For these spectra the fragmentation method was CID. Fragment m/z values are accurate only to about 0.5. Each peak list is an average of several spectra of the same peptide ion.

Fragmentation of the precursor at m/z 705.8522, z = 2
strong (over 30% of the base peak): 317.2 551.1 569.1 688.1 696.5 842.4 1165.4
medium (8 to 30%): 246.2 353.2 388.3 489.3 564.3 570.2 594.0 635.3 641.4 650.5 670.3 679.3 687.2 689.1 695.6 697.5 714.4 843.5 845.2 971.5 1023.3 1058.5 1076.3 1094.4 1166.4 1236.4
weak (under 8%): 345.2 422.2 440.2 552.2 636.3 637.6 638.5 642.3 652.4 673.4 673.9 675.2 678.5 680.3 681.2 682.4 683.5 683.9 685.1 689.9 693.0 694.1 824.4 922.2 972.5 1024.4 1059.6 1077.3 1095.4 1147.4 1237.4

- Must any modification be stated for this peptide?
  Affirmative: cyclisation to pyroglutamate on Q1.

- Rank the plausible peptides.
  Q(pyro)LQSEQPQTAAAR
Assignment confidence: 0.99

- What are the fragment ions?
  246.2,y2
317.2,y3
353.2,b3
388.3,y4
422.2,b4-H2O
440.2,b4
489.3,y5
551.1,b5-H2O
569.1,b5
570.2,b5 isotope
594.0,y11++
641.4,y12-H2O++
650.5,y12++
679.3,b6-H2O
696.5,p-H2O++
714.4,y7
824.4,y8-H2O
842.4,y8
843.5,y8 isotope
971.5,y9
972.5,y9 isotope
1023.3,b9
1024.4,b9 isotope
1058.5,y10
1059.6,y10 isotope
1094.4,b10
1095.4,b10 isotope
1147.4,b11-H2O
1165.4,b11
1166.4,b11 isotope
1236.4,b12
1237.4,b12 isotope

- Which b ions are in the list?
  b3, b4, b5, b9, b10, b11 and b12.